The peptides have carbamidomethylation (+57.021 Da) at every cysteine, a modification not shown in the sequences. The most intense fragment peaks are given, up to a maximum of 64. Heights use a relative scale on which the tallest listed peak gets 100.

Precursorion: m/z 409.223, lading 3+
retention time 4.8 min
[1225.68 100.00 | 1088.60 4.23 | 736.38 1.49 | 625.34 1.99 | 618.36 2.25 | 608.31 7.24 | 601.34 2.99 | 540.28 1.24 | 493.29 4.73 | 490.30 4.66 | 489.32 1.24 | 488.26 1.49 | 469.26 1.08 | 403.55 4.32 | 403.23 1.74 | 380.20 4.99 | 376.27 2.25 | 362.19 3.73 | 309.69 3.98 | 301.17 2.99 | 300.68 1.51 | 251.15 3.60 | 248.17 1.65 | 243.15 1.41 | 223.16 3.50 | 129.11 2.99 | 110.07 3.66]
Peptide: HIEIDQNKTK
P(correct): 99%
Next best: -
Molecular formula: C52H88N16O18
Ions assigned: 608.31 [b5], 380.20 [b3], 493.29 [b4], 490.30 [y4], 403.55 [precursor-NH3+++], 1088.60 [y9], 309.69 [y5++], 362.19 [b3-H2O], 110.07 [imm. H], 251.15 [b2], 223.16 [a2], 301.17 [y5-NH3++], 601.34 [y5-NH3], 618.36 [y5], 248.17 [y2], 300.68 [y5-H2O++], 488.26 [y8++], 736.38 [b6], 540.28 [b9++]

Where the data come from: Recorded for this sample: organism: Schwanniomyces etchellsii; strain: CECT 11406; material: yeast cells. Digest: trypsin. The experiment used TripleTOF 6600+ as its mass spectrometer.